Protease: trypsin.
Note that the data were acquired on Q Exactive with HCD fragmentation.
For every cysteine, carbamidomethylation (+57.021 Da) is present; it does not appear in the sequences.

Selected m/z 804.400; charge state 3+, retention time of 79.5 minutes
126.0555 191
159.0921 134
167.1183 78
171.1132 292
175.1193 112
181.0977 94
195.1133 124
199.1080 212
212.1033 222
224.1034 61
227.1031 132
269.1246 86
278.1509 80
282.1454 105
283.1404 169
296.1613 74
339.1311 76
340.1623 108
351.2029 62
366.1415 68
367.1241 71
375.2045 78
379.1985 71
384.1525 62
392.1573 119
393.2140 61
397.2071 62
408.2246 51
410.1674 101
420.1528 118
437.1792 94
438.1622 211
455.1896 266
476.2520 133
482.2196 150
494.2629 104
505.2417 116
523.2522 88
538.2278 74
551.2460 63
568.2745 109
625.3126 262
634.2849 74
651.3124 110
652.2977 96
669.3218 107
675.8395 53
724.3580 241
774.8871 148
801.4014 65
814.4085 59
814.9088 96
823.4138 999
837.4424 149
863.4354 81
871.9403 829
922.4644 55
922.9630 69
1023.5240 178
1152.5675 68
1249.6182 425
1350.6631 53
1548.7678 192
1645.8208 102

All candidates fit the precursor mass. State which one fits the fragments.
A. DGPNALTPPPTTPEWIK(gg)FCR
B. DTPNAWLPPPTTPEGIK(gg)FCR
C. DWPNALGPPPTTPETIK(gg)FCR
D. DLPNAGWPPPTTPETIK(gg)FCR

Choice A, DGPNALTPPPTTPEWIK(gg)FCR. Count the b and y ions that match: 21 for A, 5 for B, 4 for C and 6 for D.

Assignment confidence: 99%
Assigned peaks: {"W immonium": 159.09, "internal PP-CO": 167.12, "internal TP-CO": 171.11, "y1": 175.12, "internal TP-H2O": 181.10, "internal PP": 195.11, "internal TP": 199.11, "internal PN": 212.10, "internal PE": 227.10, "internal GPN": 269.12, "internal TPP-H2O": 278.15, "internal PNA": 283.14, "internal TPP": 296.16, "internal GPNA": 340.16, "b4-H2O": 366.14, "b4-NH3": 367.12, "b4": 384.15, "internal TPPP": 393.21, "internal PPTT": 397.21, "b5-H2O": 437.18, "b5-NH3": 438.16, "b5": 455.19, "y3": 482.22, "internal PPPTT": 494.26, "b6-NH3": 551.25, "b6": 568.27, "y8^2": 625.31, "b7-H2O": 651.31, "b7-NH3": 652.30, "b7": 669.32, "y9^2": 675.84, "y4": 724.36, "y11^2": 774.89, "y12-H2O^2": 814.41, "y12-H2O^2 iso1": 814.91, "y12^2": 823.41, "y5": 837.44, "b9": 863.44, "y13^2": 871.94, "y14^2": 922.46, "y14^2 iso1": 922.96, "y6": 1023.52, "y7": 1152.57, "y8": 1249.62, "y9": 1350.66, "y11": 1548.77, "y12": 1645.82}